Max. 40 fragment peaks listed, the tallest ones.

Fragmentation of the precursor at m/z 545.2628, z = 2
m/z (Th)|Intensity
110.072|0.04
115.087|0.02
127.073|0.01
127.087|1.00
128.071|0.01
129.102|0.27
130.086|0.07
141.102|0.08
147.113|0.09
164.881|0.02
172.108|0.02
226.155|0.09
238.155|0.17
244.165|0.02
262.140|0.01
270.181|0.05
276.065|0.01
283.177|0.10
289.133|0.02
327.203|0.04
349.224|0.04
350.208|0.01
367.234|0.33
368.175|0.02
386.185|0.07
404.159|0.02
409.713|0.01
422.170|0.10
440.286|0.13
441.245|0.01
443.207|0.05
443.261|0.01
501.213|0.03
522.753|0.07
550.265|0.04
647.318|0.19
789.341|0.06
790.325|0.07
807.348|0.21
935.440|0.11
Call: (cam)-PKC(cam)PKC(cam)DK (80%)
Identified fragments: 127.087 (a1) | 129.102 (y1-H2O) | 130.086 (y1-NH3) | 147.113 (y1) | 226.155 (int. PK) | 262.140 (y2) | 276.065 (int. C(cam)D) | 283.177 (b2) | 289.133 (int. KC(cam)) | 386.185 (int. KC(cam)P) | 404.159 (y3-H2O) | 422.170 (y3) | 443.207 (b3) | 501.213 (int. PKC(cam)D) | 550.265 (y4) | 647.318 (y5) | 789.341 (y6-H2O) | 790.325 (y6-NH3) | 807.348 (y6) | 935.440 (y7)

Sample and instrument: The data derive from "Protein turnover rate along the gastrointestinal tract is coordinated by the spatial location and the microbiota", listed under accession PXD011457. Material from Mus musculus was analysed. For digestion, trypsin was used. The technique used to fragment the peptides was HCD.